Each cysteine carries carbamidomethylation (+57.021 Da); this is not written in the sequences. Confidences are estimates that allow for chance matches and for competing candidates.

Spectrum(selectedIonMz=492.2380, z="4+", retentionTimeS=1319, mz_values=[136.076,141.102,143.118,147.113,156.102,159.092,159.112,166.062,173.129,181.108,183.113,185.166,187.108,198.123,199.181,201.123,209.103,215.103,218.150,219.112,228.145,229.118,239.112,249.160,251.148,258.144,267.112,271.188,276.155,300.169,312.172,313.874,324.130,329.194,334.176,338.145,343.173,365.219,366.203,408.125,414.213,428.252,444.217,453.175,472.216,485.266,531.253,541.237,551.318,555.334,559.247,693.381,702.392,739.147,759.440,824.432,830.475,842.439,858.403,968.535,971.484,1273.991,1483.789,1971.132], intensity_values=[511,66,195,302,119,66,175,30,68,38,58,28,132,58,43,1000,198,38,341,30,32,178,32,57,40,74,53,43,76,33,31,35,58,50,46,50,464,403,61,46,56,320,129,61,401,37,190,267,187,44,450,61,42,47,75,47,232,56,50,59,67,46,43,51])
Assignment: RADESLDAHEYQSVFAK (99%)
Mods: none | Chemical formula: C85H128N24O30 | Theoretical neutral mass: 1964.9228 Da | Precursor error: +0.0 ppm | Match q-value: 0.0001 | From protein: S-adenosylmethionine:tRNA ribosyltransferase-isomerase (queA, O25702) | Protein positions: 164-180 | Species: Helicobacter pylori | Neutral mass: 1964.923 Da
Ions assigned:
- 136.076: Y immonium
- 147.113: y1
- 159.112: internal SV-CO
- 181.108: internal AH-CO
- 183.113: y3++
- 187.108: internal SV
- 201.123: y2-NH3
- 209.103: internal AH
- 218.150: y2
- 219.112: internal FA
- 228.145: b2
- 229.118: internal LD
- 324.130: internal DAH
- 334.176: internal SVF
- 338.145: internal AHE
- 343.173: b3
- 365.219: y3
- 444.217: a4
- 453.175: internal DAHE
- 472.216: b4
- 531.253: a5
- 541.237: b5-H2O
- 551.318: y5
- 559.247: b5
- 824.432: y7-H2O
- 842.439: y7
- 858.403: b8
- 971.484: y8

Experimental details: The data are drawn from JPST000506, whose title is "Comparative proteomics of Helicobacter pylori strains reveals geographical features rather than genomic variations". The sample: organism: Helicobacter pylori. Cleavage enzyme: trypsin.